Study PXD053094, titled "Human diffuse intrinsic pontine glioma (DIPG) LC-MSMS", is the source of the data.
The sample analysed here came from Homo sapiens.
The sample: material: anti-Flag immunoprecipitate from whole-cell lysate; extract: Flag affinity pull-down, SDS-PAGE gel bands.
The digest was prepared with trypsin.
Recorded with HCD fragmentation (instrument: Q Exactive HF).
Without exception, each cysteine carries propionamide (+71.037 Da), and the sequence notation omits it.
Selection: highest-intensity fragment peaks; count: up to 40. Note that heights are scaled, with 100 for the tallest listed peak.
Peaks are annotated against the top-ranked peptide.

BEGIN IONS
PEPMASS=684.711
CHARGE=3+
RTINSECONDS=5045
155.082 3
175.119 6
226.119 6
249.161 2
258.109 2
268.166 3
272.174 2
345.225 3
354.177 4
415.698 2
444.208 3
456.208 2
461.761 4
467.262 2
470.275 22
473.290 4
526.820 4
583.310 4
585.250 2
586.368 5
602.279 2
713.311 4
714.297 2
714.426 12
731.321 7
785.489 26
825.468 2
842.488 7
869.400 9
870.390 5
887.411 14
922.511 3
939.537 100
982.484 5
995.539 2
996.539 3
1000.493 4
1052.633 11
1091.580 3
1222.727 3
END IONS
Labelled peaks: 175.119 y_1 +R, 345.225 y_3 +AV, 586.368 y_5 +IQ, 714.426 y_6 +Q, 842.488 y_7 +Q, 939.537 y_8 +P, 470.275 y_8²⁺, 526.820 y_9²⁺ +L, 1222.727 y_11 +GL, 602.279 b_6, 731.321 b_7 +E, 887.411 b_9 +VG, 1000.493 b_10 +L, 922.511 y_8-NH3, 461.761 y_8-NH3²⁺, 456.208 b_5-NH3, 585.250 b_6-NH3, 713.311 b_7-H2O, 714.297 b_7-NH3, 869.400 b_9-H2O, 870.390 b_9-NH3, 982.484 b_10-H2O, 226.119 int(PQ), 354.177 int(PQQ), 467.262 int(LPQQ)
First choice: QSSVAEEVGLLPQQIQAVR, 0.99
PTMs: none
Molecular formula: C88H150N26O30
Intensity explained: 77%
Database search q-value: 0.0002
From protein: SUN domain-containing protein 2 (SUN2, Q9UH99)
Taxon: Homo sapiens
Measured neutral mass: 2051.111 Da
Residues the ladder does not order: Q1-E6, I15-Q16, A17-V18